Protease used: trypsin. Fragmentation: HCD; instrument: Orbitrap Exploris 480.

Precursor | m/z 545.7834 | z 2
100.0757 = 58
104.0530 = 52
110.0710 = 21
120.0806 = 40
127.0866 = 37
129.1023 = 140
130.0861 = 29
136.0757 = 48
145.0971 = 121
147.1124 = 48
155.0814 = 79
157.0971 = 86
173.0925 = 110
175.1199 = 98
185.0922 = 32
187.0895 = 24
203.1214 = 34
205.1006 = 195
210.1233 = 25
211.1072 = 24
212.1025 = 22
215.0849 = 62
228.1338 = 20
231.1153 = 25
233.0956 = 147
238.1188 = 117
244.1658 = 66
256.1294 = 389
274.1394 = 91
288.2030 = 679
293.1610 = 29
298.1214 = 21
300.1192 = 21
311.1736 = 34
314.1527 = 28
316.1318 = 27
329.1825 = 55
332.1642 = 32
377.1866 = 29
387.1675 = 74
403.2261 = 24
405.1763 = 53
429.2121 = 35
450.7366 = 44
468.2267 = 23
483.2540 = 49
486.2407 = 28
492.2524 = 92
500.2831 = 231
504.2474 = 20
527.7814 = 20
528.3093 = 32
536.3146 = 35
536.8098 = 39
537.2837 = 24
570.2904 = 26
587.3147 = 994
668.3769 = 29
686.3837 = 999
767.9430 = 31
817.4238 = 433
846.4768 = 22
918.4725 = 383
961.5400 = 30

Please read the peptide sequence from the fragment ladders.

For precursor m/z 545.7834 and charge 2+: neutral mass 1089.552 Da.

The y series is read from the C-terminus and starts from water plus a proton (19.018):
y1 175.1199: +156.1021 = R
y2 288.2030: +113.0831 = L/I
y3 403.2261: +115.0231 = D
y4 500.2831: +97.0570 = P
y5 587.3147: +87.0316 = S
y6 686.3837: +99.0690 = V
y7 817.4238: +131.0401 = M
y8 918.4725: +101.0487 = T
From the last y ion to the intact peptide (MH+): 172.09 = a gap consistent with A + T

b-ion series, N-terminus onward, starting at 1.007 (a proton):
b2 173.0925: +172.0852 = a gap consistent with A + T
b3 274.1394: +101.0469 = T
b4 405.1763: +131.0369 = M
b5 504.2474: +99.0711 = V

These steps get as far as {172.0852}TMVSPDLR, leaving the gaps open. L = Leu or Ile.

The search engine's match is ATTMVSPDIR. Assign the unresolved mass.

The gap of 172.0852 is AT, calculated 172.085.
Calculated mass 1089.549 Da; observed 1089.552 Da.

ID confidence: 0.99
Identified fragments:
  104.0530 imm(M)
  145.0971 a2
  155.0814 b2-H2O
  157.0971 internal-SP-CO
  173.0925 b2
  175.1199 y1
  185.0922 internal-SP
  203.1214 internal-MV-CO
  205.1006 internal-TM-CO
  215.0849 internal-TM-H2O
  231.1153 internal-MV
  233.0956 internal-TM
  256.1294 b3-H2O
  274.1394 b3
  288.2030 y2
  300.1192 internal-SPD
  314.1527 internal-TMV-H2O
  332.1642 internal-TMV
  377.1866 a4
  387.1675 b4-H2O
  403.2261 y3
  405.1763 b4
  450.7366 y8-H2O++
  483.2540 y4-NH3
  486.2407 b5-H2O
  500.2831 y4
  504.2474 b5
  570.2904 y5-NH3
  587.3147 y5
  668.3769 y6-H2O
  686.3837 y6
  817.4238 y7
  918.4725 y8